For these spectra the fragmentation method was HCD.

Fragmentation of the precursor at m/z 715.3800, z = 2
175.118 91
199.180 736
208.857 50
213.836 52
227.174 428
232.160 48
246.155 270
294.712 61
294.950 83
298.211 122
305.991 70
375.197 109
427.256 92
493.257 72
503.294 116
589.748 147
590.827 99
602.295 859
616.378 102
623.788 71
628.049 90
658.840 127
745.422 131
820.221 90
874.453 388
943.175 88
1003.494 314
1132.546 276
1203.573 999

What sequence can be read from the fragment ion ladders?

A precursor at m/z 715.3800 with charge 2+ means a neutral mass of 1428.745 Da.

y ladder, read from the C-terminal end, beginning with water plus a proton (19.018):
y1 175.118: +156.100 = R
y2 246.155: +71.037 = A
y3 375.197: +129.042 = E
y4 503.294: +128.097 = K
y5 616.378: +113.084 = L/I
y6 745.422: +129.044 = E
y7 874.453: +129.031 = E
y8 1003.494: +129.041 = E
y9 1132.546: +129.052 = E
y10 1203.573: +71.027 = A
Gap between the last y ion and the whole peptide (MH+): 226.18 = a mass that would fit L/I + L/I

From a start of one proton (1.007), the b ions read from the N-terminal end:
b2 227.174: +226.167 = a mass that would fit L/I + L/I
b3 298.211: +71.037 = A
b4 427.256: +129.045 = E

So far the sequence reads [226.167 Da]AEEEELKEAR, with masses in place of the unread parts. L stands for leucine or isoleucine, which have the same mass.

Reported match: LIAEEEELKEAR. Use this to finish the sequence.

226.167 = LI (calculated 226.168)
Its calculated mass is 1428.746 Da, and the precursor gives 1428.745.

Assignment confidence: almost certain
Fragment annotation: 175.12 -> y1 | 199.18 -> a2 | 227.17 -> b2 | 246.16 -> y2 | 298.21 -> b3 | 375.20 -> y3 | 427.26 -> b4 | 493.26 -> y8-H2O++ | 503.29 -> y4 | 602.30 -> y10++ | 616.38 -> y5 | 658.84 -> y11++ | 745.42 -> y6 | 874.45 -> y7 | 1003.49 -> y8 | 1132.55 -> y9 | 1203.57 -> y10